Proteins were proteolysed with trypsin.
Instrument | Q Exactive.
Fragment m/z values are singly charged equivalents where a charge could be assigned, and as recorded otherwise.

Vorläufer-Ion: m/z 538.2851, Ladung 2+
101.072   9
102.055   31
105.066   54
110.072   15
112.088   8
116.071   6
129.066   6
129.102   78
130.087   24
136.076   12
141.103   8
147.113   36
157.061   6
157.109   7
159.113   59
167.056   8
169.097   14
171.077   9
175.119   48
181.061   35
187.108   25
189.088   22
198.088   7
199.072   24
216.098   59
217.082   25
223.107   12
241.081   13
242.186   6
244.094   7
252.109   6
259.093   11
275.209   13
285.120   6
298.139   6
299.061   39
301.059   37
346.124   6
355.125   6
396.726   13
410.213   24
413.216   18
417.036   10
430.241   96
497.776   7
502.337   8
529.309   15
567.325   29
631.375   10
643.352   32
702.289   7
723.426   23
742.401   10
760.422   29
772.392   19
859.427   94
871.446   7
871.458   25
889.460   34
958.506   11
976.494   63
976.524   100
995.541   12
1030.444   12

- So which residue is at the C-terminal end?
  Lysine, K.

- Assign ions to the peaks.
  102.06  immonium E
129.10  y1-H2O
130.09  y1-NH3
147.11  y1
159.11  a2
169.10  b2-H2O
187.11  b2
275.21  y2
298.14  b3-H2O
346.12  internal SEE
502.34  y4
631.38  y5
742.40  y6-H2O
760.42  y6
871.45  y7-H2O
889.46  y7
976.49  y8

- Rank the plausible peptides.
  VSEEENLKK 99%

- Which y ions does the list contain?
  y1, y2, y4, y5, y6, y7 and y8.

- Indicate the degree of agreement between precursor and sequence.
  The theoretical value, m/z 538.2851, yields a relative error of -0.1 ppm.

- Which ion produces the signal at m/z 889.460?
  The ion observed at m/z 889.460 is y7. It represents the last 7 residues (EEENLKK), charge 1+.